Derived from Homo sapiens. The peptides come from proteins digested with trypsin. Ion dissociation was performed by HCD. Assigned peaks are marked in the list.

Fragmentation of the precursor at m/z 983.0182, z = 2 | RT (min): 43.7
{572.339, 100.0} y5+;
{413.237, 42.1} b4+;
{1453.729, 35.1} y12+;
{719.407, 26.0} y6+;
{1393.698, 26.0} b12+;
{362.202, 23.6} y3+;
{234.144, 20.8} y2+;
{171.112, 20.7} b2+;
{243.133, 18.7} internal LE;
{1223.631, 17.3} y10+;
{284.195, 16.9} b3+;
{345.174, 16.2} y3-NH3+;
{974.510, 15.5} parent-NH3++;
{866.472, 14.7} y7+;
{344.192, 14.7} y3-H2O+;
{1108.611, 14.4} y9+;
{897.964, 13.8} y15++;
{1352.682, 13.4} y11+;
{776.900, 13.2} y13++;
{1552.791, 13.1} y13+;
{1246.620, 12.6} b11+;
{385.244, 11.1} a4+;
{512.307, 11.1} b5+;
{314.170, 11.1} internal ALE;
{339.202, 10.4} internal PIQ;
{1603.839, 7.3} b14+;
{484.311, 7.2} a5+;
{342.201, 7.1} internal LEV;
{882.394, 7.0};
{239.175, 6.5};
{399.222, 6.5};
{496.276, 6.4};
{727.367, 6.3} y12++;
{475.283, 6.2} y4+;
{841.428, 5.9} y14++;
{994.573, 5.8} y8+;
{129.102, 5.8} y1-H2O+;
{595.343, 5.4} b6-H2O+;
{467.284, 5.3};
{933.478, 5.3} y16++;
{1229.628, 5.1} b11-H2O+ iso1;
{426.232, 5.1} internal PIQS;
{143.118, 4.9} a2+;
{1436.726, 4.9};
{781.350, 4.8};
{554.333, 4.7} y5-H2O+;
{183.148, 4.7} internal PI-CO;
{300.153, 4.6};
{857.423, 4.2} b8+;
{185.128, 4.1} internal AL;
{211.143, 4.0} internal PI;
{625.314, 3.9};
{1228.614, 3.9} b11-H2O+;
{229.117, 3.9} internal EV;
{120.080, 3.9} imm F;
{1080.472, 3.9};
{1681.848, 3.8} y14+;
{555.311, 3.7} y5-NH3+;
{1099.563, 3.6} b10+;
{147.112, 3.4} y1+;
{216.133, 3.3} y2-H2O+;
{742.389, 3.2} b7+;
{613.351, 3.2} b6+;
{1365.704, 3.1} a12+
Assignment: VALEVTEDNKFFPIQSK, probability 99%
Modifications: none
Intensity explained: 93%
Cleavages seen: 16 of 16
Protein: DNA-directed primase/polymerase protein (PRIMPOL, Q96LW4)
Location: 302-318
Taxon: Homo sapiens